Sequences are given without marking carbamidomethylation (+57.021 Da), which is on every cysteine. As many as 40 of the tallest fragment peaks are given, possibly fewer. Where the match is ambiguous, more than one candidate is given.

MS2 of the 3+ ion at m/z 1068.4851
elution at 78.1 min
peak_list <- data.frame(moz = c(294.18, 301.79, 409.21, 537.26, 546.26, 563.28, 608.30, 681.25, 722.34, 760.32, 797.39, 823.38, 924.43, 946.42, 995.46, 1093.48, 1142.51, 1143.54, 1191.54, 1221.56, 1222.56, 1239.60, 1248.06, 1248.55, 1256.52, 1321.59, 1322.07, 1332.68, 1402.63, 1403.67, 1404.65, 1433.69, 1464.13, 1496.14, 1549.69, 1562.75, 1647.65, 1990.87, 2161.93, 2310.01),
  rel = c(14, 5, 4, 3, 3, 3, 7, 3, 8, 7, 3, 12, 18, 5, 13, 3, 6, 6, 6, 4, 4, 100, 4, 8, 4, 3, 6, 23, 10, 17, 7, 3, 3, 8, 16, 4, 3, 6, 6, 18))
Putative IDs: {"TLSNFM[+15.9949]NAFTASDHTFYPFATTNAQDFK": "high"}
Elemental formula: C145H203N35O46S; Theoretical neutral mass: 3202.4342 Da; Share of listed intensity explained: 58%; Bond coverage: 13 of 27; Measured neutral mass: 3202.433 Da
Ion assignments: 294.18 y2 | 409.21 y3 | 537.26 y4 | 608.30 y5 | 722.34 y6 | 823.38 y7 | 924.43 y8 | 995.46 y9 | 1239.60 y11 | 1402.63 y12 | 1549.69 y13 | 2161.93 y19 | 563.28 b5 | 1222.56 y11-NH3 | 546.26 b5-NH3

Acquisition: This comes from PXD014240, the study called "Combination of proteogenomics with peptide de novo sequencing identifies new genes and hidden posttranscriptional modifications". Sample species: Sordaria macrospora. The sample: strain: R19027 (wild type); genotype: wild type; genome: PRJNA391581; material: mycelium; time: 7 days; medium: BMM liquid medium; method: trypsin digestion, pH 8. Enzyme: trypsin.